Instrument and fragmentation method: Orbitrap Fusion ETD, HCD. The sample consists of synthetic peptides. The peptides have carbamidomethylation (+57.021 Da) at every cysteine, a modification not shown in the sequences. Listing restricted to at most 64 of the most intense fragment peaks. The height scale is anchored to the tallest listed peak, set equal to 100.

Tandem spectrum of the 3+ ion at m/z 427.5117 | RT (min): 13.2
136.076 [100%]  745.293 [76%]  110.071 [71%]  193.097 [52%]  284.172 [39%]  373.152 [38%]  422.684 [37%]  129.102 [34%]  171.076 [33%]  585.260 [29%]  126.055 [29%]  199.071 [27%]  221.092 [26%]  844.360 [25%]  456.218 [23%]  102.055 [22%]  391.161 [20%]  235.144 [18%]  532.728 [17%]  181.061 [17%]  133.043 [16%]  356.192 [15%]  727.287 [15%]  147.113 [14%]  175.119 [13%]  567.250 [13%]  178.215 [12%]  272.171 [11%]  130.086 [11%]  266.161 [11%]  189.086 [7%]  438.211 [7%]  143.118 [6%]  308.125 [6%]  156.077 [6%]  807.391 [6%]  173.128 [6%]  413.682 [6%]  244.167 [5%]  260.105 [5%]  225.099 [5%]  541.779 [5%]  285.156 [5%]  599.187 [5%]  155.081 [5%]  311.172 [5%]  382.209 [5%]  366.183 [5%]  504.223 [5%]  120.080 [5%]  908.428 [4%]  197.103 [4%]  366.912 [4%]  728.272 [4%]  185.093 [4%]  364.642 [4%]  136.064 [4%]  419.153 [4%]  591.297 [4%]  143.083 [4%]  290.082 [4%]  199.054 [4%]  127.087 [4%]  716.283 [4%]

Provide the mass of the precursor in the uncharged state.
Evaluating 3 × (m/z − 1.00728) gives 1279.513 Da.

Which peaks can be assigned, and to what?
y1+ +K at 147.113, y2+ +H at 284.172, y4+ +GD at 456.218, y5+ +E at 585.260, y6+ +C at 745.293, y6++ at 373.152, y7+ +V at 844.360, y7++ at 422.684, y8++ +Y at 504.223, y9++ +G at 532.728, y1-H2O+ at 129.102, y1-NH3+ at 130.086, y2-H2O+ at 266.161, y4-H2O+ at 438.211, y5-H2O+ at 567.250, y6-H2O+ at 727.287, y6-NH3+ at 728.272, y6-NH3++ at 364.642, y7-H2O++ at 413.682, b2-H2O+ at 199.071, b4-H2O+ at 419.153, a1+ at 102.055, a2+ at 189.086, int. GY-CO at 193.097, int. GY at 221.092, int. VC at 260.105, int. CE at 290.082, int. SGY at 308.125, imm. H at 110.071, imm. C(cam) at 133.043, imm. Y at 136.076

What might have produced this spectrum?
{"ESGYVCEGDHK": "99%"}

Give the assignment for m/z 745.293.
Identity of m/z 745.293: y6+ - the last 6 residues (CEGDHK), charge 1+.